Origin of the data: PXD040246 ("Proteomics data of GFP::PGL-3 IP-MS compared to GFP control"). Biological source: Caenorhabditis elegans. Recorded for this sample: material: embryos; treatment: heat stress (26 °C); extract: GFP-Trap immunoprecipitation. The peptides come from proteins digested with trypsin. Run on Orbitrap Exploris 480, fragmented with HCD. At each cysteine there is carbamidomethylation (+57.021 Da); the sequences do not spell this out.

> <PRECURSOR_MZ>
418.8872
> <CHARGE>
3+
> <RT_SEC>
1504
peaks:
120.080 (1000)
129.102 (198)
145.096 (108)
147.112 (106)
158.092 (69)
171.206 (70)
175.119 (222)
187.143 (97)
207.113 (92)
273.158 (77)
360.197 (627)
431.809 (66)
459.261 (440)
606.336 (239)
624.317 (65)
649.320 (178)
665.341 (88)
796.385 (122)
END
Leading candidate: KVYEEFVNAR (90%)
Modifications: none | Elemental formula: C57H87N15O17 | Error: -0.5 ppm | Organism: Caenorhabditis elegans | Precursor neutral mass: 1253.640 Da | Stretches of unproven order: K1-E5, N8-A9
Assignments: 120.08: imm(F); 360.20: y(3); 459.26: y(4); 606.34: y(5); 175.12: y(1); 649.32: b(5); 796.39: b(6); 158.09: y(1)-NH3